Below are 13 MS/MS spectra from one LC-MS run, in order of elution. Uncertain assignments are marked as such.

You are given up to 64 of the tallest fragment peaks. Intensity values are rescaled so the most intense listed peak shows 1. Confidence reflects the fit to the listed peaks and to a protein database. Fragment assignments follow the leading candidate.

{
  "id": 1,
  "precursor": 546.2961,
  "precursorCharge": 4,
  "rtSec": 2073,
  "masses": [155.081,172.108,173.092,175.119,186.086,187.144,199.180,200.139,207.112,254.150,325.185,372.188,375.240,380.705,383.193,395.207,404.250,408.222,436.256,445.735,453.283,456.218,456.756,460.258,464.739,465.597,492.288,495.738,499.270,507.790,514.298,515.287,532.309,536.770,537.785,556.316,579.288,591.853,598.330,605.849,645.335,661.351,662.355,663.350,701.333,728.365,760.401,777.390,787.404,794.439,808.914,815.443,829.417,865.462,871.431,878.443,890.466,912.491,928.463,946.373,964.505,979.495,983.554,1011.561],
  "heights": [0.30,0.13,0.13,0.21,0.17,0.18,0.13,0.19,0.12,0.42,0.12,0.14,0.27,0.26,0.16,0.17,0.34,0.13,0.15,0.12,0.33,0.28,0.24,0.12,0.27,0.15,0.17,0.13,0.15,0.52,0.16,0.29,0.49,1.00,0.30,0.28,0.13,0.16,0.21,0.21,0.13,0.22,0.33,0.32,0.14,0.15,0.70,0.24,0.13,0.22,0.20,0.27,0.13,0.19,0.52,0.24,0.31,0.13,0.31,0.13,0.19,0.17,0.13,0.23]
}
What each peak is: y7 at 760.401 | b9²⁺ at 507.790 | y8 at 871.431 | y5 at 532.309 | int. PGV at 254.150 | y4 at 404.250 | b5 at 453.283 | y6 at 663.350 | y5-NH3 at 515.287 | b10²⁺ at 556.316 | y7²⁺ at 380.705 | b11²⁺ at 605.849 | y14²⁺ at 808.914 | b2 at 200.139 | y5-H2O at 514.298 | b5-NH3 at 436.256 | y7-NH3²⁺ at 372.188 | y6-H2O at 645.335 | int. APGV at 325.185
Rank 1: KAPGVIYREPVTE(-h2o)PMQSGIK (55%); else KAPGVIYREPVT(-h2o)EPMQSGIK (35%)

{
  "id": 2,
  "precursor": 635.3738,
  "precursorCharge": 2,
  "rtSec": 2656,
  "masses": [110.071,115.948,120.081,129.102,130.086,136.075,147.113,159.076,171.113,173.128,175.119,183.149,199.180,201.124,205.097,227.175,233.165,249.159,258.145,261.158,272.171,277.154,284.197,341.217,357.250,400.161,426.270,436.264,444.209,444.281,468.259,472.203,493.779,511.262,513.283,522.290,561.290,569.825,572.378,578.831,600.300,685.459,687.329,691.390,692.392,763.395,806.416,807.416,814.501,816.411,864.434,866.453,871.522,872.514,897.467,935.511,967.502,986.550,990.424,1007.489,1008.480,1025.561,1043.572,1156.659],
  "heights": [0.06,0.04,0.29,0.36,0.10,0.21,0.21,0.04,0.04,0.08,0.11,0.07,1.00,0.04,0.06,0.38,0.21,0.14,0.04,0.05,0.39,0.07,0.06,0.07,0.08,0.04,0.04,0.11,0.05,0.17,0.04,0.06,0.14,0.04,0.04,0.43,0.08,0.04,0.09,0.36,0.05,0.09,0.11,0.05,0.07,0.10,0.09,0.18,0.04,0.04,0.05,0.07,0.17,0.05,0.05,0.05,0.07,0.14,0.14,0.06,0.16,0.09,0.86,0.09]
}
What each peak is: a2 at 199.180 | y10 at 1043.572 | y10²⁺ at 522.290 | b2 at 227.175 | y1-H2O at 129.102 | y11²⁺ at 578.831 | y1 at 147.113 | y4 at 444.281 | y8 at 871.522 | y9 at 986.550 | y9²⁺ at 493.779 | y8²⁺ at 436.264 | y1-NH3 at 130.086 | y11 at 1156.659 | y5 at 572.378 | y6 at 685.459 | y10-H2O at 1025.561 | y3 at 357.250 | b3 at 284.197 | y11-H2O²⁺ at 569.825 | y7 at 814.501 | y4-H2O at 426.270 | y10-H2O²⁺ at 513.283 | int. LG at 171.113
Rank 1: ILGN(deam)GELKSPLK (99%)
Calculated monoisotopic mass: 1268.7340 Da | Intensity explained: 58%

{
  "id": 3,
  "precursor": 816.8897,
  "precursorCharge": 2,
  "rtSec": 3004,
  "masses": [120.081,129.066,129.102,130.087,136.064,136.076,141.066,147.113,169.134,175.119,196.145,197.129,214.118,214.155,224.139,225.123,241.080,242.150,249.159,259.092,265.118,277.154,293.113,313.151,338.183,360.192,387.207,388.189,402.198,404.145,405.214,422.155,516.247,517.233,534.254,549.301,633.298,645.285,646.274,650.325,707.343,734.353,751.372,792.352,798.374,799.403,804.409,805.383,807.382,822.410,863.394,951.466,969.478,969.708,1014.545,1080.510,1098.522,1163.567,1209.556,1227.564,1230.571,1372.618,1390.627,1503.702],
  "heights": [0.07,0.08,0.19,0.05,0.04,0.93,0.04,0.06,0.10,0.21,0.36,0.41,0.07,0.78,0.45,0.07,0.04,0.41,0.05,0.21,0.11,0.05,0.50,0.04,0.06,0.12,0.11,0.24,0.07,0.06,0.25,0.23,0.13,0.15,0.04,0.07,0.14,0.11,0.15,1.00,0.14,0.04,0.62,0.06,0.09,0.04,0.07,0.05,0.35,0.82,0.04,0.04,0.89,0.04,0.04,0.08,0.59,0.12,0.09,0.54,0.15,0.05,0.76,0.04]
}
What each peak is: y5 at 650.325 | Imm-Y at 136.076 | y8 at 969.478 | y7 at 822.410 | a2 at 214.155 | y11 at 1390.627 | y6 at 751.372 | y9 at 1098.522 | y10 at 1227.564 | int. YE at 293.113 | b2-H2O at 224.139 | b2 at 242.150 | precursor-H2O²⁺ at 807.382 | b3 at 405.214 | b3-NH3 at 388.189 | int. YEE at 422.155 | y1 at 175.119 | int. EE at 259.092 | b5-NH3 at 646.274 | b4-NH3 at 517.233 | y5-NH3 at 633.298 | b4-H2O at 516.247 | b5-H2O at 645.285 | b3-H2O at 387.207 | int. TY at 265.118 | y10-H2O at 1209.556 | y9-H2O at 1080.510 | b2-NH3 at 225.123 | Imm-F at 120.081 | b6-H2O at 792.352 | y2 at 338.183 | int. YEE-H2O at 404.145 | int. LY-CO at 249.159 | int. LY at 277.154 | y11-H2O at 1372.618 | y7-NH3 at 805.383 | y8-H2O at 951.466 | int. TPN at 313.151 | int. EE-H2O at 241.080 | b7-H2O at 863.394 | y12 at 1503.702 | b4 at 534.254 | y6-NH3 at 734.353
Rank 1: QLYEEFATPNTYR as its M+1 isotope (99%)
Calculated monoisotopic mass: 1630.7627 Da | Intensity explained: 83%

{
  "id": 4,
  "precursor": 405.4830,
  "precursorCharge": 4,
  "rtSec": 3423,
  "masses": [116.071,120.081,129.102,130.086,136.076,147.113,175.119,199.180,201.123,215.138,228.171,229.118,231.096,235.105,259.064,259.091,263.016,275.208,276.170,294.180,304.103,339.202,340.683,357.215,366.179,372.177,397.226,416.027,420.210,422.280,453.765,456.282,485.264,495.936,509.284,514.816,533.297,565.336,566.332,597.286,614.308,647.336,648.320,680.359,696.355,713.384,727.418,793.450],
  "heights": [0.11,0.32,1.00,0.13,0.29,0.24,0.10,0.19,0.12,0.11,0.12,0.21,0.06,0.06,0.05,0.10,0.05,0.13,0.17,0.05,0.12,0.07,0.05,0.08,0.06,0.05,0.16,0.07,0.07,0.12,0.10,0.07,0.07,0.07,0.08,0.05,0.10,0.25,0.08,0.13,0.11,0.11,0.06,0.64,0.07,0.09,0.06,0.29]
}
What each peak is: y1-H2O at 129.102 | y5 at 680.359 | Imm-F at 120.081 | y6 at 793.450 | y4 at 565.336 | y1 at 147.113 | int. ID at 229.118 | int. FK at 276.170 | y6²⁺ at 397.226 | y2 at 275.208 | y1-NH3 at 130.086 | b2 at 228.171 | int. ID-CO at 201.123 | y3 at 422.280 | y7²⁺ at 453.765 | int. DE(me) at 259.091 | b6 at 713.384 | y8-H2O²⁺ at 509.284 | int. KID at 357.215 | b5-H2O at 566.332 | b6-NH3 at 696.355 | b4 at 456.282 | int. LLDE(me) at 485.264 | int. DE(me)-CO at 231.096 | int. LDE(me) at 372.177 | y5²⁺ at 340.683
Rank 1: VKIDQELLDE(me)FKK (90%)
Calculated monoisotopic mass: 1617.8978 Da | Intensity explained: 70%

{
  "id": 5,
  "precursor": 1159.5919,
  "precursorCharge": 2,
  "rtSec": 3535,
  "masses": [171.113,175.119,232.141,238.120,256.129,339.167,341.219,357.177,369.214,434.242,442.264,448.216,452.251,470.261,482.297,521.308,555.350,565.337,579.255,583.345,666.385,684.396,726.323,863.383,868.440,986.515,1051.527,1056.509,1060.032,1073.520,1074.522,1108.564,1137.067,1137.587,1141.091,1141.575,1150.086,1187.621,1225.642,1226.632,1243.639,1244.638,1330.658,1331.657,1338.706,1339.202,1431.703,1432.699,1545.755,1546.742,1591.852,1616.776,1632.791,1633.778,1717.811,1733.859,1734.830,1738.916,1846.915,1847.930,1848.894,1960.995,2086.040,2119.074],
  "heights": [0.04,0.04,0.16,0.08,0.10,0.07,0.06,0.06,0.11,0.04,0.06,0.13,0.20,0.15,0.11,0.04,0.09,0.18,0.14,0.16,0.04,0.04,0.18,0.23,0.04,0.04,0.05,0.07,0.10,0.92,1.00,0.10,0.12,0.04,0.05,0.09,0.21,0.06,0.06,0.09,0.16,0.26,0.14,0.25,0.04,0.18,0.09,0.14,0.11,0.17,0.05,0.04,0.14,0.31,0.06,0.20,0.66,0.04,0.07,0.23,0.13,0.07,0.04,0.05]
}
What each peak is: b11 at 1074.522 | y9 at 1073.520 | y16 at 1734.830 | y15 at 1633.778 | b13 at 1244.638 | y12+i at 1331.657 | y7 at 863.383 | y17 at 1847.930 | precursor-H2O²⁺ at 1150.086 | b5-H2O at 452.251 | y6 at 726.323 | b6-H2O at 565.337 | y14 at 1546.742 | b6 at 583.345 | y11 at 1243.639 | y2 at 232.141 | b5 at 470.261 | y13+i at 1432.699 | y12 at 1330.658 | y5 at 579.255 | y4 at 448.216 | int. PGTL at 369.214 | int. PGTLI at 482.297 | y21²⁺ at 1108.564 | y20²⁺ at 1060.032 | b3 at 256.129 | y13 at 1431.703 | a6 at 555.350 | b13-H2O at 1226.632 | b3-H2O at 238.120 | b4-H2O at 339.167 | y18 at 1960.995 | b11-H2O at 1056.509 | b4 at 357.177 | y16-NH3 at 1717.811 | a5 at 442.264 | b16 at 1591.852 | y20 at 2119.074 | y20-NH3²⁺ at 1051.527 | y1 at 175.119 | b9-H2O at 868.440 | b20 at 2086.040 | b7-H2O at 666.385 | b17 at 1738.916 | b7 at 684.396 | a2 at 171.113
Rank 1: TPGTLITSN(deam)TSGIPIHFMSEGR as its M+1 isotope (80%); else TPGTLITSNTSGIPIHFMSEGR as its M+2 isotope (10%)

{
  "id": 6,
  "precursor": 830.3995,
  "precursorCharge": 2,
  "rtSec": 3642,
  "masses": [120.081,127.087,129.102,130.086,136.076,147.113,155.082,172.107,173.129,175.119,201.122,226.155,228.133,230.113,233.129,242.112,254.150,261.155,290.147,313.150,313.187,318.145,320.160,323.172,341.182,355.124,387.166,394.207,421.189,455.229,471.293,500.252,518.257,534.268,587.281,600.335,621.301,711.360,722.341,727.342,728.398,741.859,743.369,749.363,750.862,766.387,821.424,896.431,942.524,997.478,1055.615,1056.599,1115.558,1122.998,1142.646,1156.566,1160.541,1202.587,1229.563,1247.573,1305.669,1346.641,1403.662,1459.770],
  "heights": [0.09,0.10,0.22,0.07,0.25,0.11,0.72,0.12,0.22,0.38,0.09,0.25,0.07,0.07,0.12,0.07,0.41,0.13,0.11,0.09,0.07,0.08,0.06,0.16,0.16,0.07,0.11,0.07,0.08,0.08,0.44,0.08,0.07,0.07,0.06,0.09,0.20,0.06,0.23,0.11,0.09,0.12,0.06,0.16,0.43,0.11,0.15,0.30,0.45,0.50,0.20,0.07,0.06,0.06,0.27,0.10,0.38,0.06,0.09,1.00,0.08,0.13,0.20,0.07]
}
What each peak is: y10 at 1247.573 | int. PG at 155.082 | y8 at 997.478 | y13²⁺ at 750.862 | int. PGV at 254.150 | y1 at 175.119 | y9 at 1160.541 | y7 at 896.431 | Imm-Y at 136.076 | int. SL-CO at 173.129 | y12 at 1403.662 | y5 at 621.301 | int. SPGV at 341.182 | y6 at 749.363 | y11 at 1346.641 | y13-H2O²⁺ at 741.859 | y2 at 290.147 | int. PG-CO at 127.087 | Imm-F at 120.081 | int. SL at 201.122 | b4 at 313.150 | y10-H2O at 1229.563 | y3 at 421.189 | a3 at 228.133 | y4 at 534.268 | b5-H2O at 394.207 | int. SPG at 242.112
Rank 1: ASPGVSYTFQSLMDR as its M+1 isotope (99%)
Calculated monoisotopic mass: 1657.7770 Da | Intensity explained: 58%

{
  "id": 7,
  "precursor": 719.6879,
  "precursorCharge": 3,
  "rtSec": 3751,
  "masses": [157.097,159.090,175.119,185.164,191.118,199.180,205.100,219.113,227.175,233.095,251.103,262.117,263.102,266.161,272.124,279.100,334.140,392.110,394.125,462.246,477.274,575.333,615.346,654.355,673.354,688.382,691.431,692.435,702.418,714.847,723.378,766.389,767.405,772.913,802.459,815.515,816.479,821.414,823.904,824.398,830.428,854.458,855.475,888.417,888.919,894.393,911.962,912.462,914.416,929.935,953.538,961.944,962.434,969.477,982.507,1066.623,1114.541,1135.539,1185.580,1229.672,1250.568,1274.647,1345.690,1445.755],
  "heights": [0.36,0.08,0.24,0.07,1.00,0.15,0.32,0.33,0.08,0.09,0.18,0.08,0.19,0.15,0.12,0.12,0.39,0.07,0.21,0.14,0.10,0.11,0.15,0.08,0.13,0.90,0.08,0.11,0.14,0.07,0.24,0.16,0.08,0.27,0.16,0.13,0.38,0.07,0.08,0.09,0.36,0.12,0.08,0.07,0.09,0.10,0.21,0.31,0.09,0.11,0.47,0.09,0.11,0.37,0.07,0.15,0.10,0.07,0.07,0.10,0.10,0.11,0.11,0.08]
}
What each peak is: a2 at 191.118 | y6 at 688.382 | y8 at 953.538 | b3 at 334.140 | y7 at 816.479 | y16²⁺ at 969.477 | y14²⁺ at 830.428 | b2 at 219.113 | int. TM-CO at 205.100 | y15²⁺+i at 912.462 | y13²⁺ at 772.913 | y12²⁺ at 723.378 | y1 at 175.119 | y15²⁺ at 911.962 | int. DYD at 394.125 | int. FD at 263.102 | int. DY-CO at 251.103 | int. HK at 266.161 | y9 at 1066.623 | y10²⁺ at 615.346 | int. DY at 279.100 | y8²⁺ at 477.274 | y10 at 1229.672 | int. TM at 233.095 | y12 at 1445.755 | y14-H2O²⁺ at 821.414
Rank 1: AFDYDVTDYLHKPITMAR as its M+1 isotope (99%)
Calculated monoisotopic mass: 2155.0408 Da | Intensity explained: 64%

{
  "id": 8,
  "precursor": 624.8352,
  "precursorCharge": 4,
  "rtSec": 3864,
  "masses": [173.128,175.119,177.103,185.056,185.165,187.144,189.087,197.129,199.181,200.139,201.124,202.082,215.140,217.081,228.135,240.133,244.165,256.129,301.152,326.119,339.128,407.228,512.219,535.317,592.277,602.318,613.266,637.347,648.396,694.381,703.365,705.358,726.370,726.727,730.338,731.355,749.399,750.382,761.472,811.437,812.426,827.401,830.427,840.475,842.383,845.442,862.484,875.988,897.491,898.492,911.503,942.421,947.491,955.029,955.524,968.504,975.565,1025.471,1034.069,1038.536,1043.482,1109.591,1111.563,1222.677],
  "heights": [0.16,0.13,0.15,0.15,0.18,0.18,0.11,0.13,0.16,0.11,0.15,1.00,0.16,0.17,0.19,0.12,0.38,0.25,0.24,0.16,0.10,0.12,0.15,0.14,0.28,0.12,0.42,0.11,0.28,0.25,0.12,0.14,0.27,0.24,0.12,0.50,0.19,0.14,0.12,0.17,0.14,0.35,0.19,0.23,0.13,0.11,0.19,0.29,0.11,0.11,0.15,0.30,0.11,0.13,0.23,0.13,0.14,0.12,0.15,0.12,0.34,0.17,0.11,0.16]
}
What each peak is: b2 at 202.082 | y2 at 244.165 | y15²⁺ at 875.988 | b3 at 301.152 | y17²⁺+i at 955.524 | y14²⁺ at 840.475 | y9 at 1109.591 | y6 at 811.437 | y10 at 1222.677 | y19²⁺ at 1034.069 | b2-NH3 at 185.056 | y16²⁺ at 911.503 | y17²⁺ at 955.029 | y3 at 407.228
Rank 1: SNVQGTSAATLDKLANIFKEYPK as its M+1 isotope (98%)
Calculated monoisotopic mass: 2494.3068 Da | Intensity explained: 29%

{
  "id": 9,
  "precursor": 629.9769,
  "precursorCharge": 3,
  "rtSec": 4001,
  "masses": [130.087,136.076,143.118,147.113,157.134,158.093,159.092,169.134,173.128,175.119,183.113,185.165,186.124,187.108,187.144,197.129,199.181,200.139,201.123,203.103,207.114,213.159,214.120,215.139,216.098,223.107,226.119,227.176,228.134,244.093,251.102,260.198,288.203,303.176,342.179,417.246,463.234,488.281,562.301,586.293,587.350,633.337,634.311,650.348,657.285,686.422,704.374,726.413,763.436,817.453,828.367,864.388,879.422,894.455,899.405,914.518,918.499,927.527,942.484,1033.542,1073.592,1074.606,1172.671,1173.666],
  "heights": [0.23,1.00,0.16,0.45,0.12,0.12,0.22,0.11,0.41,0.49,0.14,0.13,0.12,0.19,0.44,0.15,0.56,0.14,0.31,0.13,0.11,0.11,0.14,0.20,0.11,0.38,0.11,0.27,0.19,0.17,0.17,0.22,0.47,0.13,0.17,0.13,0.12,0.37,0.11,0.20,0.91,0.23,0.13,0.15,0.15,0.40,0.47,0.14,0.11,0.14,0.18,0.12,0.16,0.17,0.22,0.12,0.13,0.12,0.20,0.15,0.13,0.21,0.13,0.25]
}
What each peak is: y5 at 587.350 | y1 at 175.119 | y2 at 288.203 | y6 at 686.422 | y4 at 488.281 | b2 at 244.093 | b6 at 657.285 | y3 at 417.246 | y1-NH3 at 158.093 | a2 at 216.098
Rank 1: NEDANLEDADLVVAEIR as its M+2 isotope (98%)
Calculated monoisotopic mass: 1884.9065 Da | Intensity explained: 23%

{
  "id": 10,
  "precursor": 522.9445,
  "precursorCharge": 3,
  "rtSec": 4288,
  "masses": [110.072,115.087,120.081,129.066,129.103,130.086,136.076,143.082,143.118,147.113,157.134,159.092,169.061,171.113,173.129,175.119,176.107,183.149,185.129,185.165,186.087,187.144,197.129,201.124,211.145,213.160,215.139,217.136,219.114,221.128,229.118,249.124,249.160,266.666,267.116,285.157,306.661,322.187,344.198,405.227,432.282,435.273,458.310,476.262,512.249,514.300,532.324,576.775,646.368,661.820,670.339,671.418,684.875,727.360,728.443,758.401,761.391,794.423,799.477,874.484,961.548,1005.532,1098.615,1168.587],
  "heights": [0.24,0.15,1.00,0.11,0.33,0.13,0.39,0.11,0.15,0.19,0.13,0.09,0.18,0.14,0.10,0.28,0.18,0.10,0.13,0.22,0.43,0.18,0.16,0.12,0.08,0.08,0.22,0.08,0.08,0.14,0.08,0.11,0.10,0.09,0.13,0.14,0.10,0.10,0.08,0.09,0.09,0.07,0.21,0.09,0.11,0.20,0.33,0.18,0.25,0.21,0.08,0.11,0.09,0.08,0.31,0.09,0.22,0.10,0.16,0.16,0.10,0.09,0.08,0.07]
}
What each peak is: Imm-F at 120.081 | b2 at 186.087 | Imm-Y at 136.076 | y4 at 532.324 | y1 at 175.119 | y5 at 646.368 | y6 at 761.391 | b2-NH3 at 169.061 | y7 at 874.484 | b3 at 285.157 | y2 at 322.187 | y8 at 1005.532 | y4²⁺ at 266.666 | y9 at 1168.587 | y3 at 435.273
Rank 1: GQVIYMIDNPLFR as its M+1 isotope (99%)
Calculated monoisotopic mass: 1564.8072 Da | Intensity explained: 36%

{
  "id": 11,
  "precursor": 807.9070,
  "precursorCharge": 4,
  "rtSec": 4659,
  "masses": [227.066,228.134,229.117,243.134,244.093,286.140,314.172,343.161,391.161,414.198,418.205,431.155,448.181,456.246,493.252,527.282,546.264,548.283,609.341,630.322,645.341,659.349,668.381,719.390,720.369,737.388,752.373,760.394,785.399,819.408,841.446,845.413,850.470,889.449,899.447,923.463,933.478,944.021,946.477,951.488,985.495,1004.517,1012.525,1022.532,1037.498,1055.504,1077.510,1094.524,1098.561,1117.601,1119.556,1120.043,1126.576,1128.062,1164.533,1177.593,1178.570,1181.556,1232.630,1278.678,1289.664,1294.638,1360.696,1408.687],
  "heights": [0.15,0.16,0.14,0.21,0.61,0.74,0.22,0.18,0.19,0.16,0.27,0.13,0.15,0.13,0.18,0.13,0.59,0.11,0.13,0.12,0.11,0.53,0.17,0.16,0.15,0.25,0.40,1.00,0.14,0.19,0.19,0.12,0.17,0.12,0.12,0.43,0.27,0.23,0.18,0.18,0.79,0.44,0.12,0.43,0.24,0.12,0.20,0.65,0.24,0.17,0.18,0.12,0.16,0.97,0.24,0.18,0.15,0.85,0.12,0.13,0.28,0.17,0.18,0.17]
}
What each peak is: nothing assigned
Rank 1: no peptide assigned

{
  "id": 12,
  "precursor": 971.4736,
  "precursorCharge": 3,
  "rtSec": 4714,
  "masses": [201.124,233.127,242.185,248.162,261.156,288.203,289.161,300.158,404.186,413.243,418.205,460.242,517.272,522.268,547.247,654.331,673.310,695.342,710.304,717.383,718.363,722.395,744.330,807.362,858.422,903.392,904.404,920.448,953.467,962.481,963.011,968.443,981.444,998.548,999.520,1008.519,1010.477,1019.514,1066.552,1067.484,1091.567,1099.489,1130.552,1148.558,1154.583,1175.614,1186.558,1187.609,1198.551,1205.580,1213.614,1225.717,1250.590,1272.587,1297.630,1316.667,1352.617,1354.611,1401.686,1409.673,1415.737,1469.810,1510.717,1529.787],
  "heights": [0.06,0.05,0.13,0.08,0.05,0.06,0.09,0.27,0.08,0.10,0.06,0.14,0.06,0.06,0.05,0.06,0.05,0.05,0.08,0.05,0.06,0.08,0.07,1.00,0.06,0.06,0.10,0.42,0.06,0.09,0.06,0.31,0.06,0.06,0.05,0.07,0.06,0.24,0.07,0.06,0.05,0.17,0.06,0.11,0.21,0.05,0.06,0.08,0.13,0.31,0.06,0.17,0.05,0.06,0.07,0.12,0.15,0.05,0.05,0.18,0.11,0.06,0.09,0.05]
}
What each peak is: y6 at 807.362 | y7 at 920.448 | y10 at 1205.580 | b3 at 300.158 | y8 at 1019.514 | y12 at 1409.673 | int. LK at 242.185 | y9 at 1148.558 | b4 at 413.243 | y13 at 1510.717 | y2 at 289.161 | y6²⁺ at 404.186 | y5 at 710.304 | y23-H2O²⁺ at 1297.630 | y3 at 418.205 | y9-H2O at 1130.552 | y4 at 547.247 | int. PGGWQF at 673.310 | b13 at 1401.686
Rank 1: DAILKPGGWQFGMTGFGEVLPYEENR as its M+1 isotope (98%)
Calculated monoisotopic mass: 2910.4011 Da | Intensity explained: 48%

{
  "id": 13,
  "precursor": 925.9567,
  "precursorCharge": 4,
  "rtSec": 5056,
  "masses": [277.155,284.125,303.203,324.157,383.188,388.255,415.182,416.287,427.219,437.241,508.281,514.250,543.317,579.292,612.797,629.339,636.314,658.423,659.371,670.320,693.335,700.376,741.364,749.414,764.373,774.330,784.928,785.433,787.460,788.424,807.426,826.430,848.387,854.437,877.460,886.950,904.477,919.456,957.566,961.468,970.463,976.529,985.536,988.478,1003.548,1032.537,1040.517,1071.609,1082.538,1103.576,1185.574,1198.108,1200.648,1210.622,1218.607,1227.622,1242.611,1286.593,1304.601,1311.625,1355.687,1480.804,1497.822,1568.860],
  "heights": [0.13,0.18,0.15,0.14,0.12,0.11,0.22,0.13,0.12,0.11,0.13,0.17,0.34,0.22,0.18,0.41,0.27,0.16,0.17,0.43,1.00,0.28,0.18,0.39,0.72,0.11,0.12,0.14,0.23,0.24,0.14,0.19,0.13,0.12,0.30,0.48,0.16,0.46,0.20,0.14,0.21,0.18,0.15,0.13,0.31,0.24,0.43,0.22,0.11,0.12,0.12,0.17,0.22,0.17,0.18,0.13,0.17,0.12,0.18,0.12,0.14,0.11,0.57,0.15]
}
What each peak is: y7 at 693.335 | y8 at 764.373 | y10 at 1040.517 | y7-CH4SO at 629.339 | y9 at 877.460 | y8-CH4SO at 700.376 | y6 at 636.314 | y5 at 579.292 | b4 at 415.182 | b9-H2O at 970.463 | b12 at 1304.601 | b5 at 514.250 | y23²⁺ at 1198.108 | y12 at 1210.622 | int. PPE at 324.157 | int. PPELA at 508.281 | b9 at 988.478 | b12-H2O at 1286.593 | int. PPEL at 437.241 | b7 at 774.330
Rank 1: VEDAVMETLSQTPPELAADIYNTGIYLAGGGSM(ox)LR as its M+2 isotope (90%)
Calculated monoisotopic mass: 3697.7855 Da | Intensity explained: 39%

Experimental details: The analysed material came from Maribacter sp. MAR_2009_72. Protein digestion was performed with trypsin. How were the spectra acquired? On Q Exactive HF, using HCD.